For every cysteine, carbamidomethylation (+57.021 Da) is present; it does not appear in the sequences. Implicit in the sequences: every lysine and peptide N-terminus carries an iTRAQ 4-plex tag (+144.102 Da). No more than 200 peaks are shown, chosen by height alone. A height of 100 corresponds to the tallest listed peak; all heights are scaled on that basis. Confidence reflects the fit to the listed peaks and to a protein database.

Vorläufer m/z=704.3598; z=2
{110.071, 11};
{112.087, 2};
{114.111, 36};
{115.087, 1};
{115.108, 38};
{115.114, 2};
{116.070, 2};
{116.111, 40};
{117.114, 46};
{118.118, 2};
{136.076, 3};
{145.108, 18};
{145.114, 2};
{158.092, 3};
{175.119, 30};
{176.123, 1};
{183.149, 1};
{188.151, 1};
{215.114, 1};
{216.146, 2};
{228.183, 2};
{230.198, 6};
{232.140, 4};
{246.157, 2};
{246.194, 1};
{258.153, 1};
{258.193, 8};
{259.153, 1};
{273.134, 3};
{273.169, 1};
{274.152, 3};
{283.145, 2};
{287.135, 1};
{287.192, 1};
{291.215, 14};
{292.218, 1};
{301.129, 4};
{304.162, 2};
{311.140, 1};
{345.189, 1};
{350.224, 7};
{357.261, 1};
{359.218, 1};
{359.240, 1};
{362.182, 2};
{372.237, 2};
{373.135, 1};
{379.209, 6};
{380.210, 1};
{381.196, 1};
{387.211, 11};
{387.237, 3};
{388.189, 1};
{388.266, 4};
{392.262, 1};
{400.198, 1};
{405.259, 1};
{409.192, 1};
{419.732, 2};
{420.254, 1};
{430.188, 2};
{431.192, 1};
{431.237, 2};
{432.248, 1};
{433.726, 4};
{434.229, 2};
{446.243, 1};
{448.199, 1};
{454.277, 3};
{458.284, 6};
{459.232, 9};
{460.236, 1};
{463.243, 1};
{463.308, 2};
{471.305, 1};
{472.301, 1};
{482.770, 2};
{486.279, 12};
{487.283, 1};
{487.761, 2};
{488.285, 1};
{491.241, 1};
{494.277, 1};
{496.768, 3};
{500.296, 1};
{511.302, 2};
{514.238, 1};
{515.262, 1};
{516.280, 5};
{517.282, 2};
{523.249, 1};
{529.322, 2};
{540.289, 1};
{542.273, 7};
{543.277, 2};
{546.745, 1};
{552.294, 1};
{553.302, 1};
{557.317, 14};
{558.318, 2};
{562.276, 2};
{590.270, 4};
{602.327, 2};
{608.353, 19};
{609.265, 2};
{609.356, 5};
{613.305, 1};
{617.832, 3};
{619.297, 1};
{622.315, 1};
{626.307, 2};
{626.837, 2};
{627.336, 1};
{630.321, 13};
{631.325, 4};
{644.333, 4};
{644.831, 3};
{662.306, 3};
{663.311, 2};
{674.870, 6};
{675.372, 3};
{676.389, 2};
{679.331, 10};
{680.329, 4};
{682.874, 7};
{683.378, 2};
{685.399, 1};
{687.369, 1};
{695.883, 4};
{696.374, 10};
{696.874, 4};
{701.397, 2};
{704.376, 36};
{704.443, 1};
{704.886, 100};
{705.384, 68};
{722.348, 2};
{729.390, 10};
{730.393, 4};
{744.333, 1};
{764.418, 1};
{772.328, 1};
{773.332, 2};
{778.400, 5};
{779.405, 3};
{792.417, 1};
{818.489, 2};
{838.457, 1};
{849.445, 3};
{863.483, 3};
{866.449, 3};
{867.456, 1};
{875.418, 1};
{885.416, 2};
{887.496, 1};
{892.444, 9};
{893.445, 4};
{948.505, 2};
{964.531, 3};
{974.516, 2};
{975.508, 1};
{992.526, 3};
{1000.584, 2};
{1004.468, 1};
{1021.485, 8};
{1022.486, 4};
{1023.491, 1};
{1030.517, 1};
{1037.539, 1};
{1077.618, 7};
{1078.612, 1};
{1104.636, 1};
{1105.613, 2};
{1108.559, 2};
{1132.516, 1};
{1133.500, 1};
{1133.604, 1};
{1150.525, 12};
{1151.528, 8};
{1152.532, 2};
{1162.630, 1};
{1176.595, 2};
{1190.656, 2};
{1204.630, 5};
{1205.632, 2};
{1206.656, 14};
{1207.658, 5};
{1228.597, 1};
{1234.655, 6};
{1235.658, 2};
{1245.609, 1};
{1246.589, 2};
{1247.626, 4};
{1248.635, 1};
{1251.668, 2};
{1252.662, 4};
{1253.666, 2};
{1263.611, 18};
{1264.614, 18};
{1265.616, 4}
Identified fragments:
117.114,tag reporter
116.111,tag reporter
115.108,tag reporter
114.111,tag reporter
175.119,y1
145.108,cleaved tag
630.321,b4
1150.525,y9
110.071,imm(H)
729.390,b5
679.331,y5
892.444,y7
1151.528,y9 M+1
258.193,b1
1021.485,y8
542.273,y4
379.209,y3
230.198,a1
778.400,y6
516.280,b3
893.445,y7 M+1
232.140,y2
433.726,b6^2
1022.486,y8 M+1
631.325,b4 M+1
680.329,y5 M+1
730.393,b5 M+1
158.092,y1-17
136.076,imm(Y)
662.306,y5-17
387.237,b2
779.405,y6 M+1
866.449,b6
543.277,y4 M+1
701.397,a5
1152.532,y9 M+2
112.087,imm(R-17)
434.229,b6^2 M+1
517.282,b3 M+1
362.182,y3-17
663.311,y5-17 M+1
118.118,tag reporter M+1
115.114,tag reporter
602.327,a4
838.457,a6
359.240,a2
1132.516,y9-18
875.418,y7-17
1004.468,y8-17
176.123,y1 M+1
514.238,int(NVHY)
400.198,int(VHY)
1023.491,y8 M+2
448.199,int(HYF)
373.135,int(EEN)
867.456,b6 M+1
215.114,y2-17
515.262,b7^2
1133.500,y9-17
380.210,y3 M+1
Best match: LEENVHYFGR [almost certain]
Modifications: only the fixed ones
Formula: C61[13C]3H94N17[15N]O18
Calculated mass: 1406.7064 Da
Error: -1.0 ppm
Cleavages seen: 9 of 9
Taxon: Mus musculus

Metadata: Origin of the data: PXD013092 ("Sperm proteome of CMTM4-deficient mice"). Source species: Mus musculus. Sample details: material: sperm; itraq mix: Cmtm4 knockout and wild type. Cleavage enzyme: trypsin. These spectra were measured on Q Exactive.